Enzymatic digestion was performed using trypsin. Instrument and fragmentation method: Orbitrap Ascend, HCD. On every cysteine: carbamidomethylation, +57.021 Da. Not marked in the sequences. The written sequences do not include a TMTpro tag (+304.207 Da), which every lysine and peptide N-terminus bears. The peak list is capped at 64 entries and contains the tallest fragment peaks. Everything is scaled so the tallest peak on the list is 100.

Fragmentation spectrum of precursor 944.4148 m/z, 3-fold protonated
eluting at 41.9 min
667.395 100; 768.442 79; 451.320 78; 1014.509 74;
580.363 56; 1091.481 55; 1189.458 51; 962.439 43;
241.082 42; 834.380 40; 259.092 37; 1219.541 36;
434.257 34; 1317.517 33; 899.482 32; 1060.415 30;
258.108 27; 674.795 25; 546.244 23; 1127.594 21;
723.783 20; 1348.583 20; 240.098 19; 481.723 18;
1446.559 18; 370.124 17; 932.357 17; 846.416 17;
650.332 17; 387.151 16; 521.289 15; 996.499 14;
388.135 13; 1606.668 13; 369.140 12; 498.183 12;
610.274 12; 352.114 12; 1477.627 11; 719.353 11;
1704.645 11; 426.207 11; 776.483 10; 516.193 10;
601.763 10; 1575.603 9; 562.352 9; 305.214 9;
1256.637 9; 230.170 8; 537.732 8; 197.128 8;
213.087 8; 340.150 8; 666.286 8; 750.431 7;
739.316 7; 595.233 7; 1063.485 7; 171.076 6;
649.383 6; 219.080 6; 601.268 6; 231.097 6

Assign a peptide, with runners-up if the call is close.
ESES[+79.9663]DQEQEEEIDMTSEK 99%

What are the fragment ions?
451.320: y1 +K, 580.363: y2 +E, 667.395: y3 +S, 768.442: y4 +T, 899.482: y5 +M, 1014.509: y6 +D, 1127.594: y7 +I, 1256.637: y8 +E, 434.257: b1 +E, 521.289: b2 +S, 650.332: b3 +E, 932.357: b5 +S[+79.9663]D, 1060.415: b6 +Q, 1189.458: b7 +E, 1317.517: b8 +Q, 1446.559: b9 +E, 1575.603: b10 +E, 1704.645: b11 +E, 562.352: y2-H2O, 649.383: y3-H2O, 750.431: y4-H2O, 996.499: y6-H2O, 719.353: b4-H3PO4, 834.380: b5-H3PO4, 962.439: b6-H3PO4, 1091.481: b7-H3PO4, 1219.541: b8-H3PO4, 1348.583: b9-H3PO4, 1477.627: b10-H3PO4, 1606.668: b11-H3PO4, 231.097: internal EE-CO, 240.098: internal QE-H2O, 241.082: internal EE-H2O, 258.108: internal QE, 259.092: internal EE, 369.140: internal EQE-H2O, 370.124: internal EEE-H2O, 387.151: internal EQE, 388.135: internal EEE, 516.193: internal EQEE, 305.214: whole tag

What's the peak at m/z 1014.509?
The ion y6 gives the peak at m/z 1014.509; it corresponds to the last 6 residues (DMTSEK), charge 1+.

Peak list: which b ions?
b1, b2, b3, b5, b6, b7, b8, b9, b10 and b11.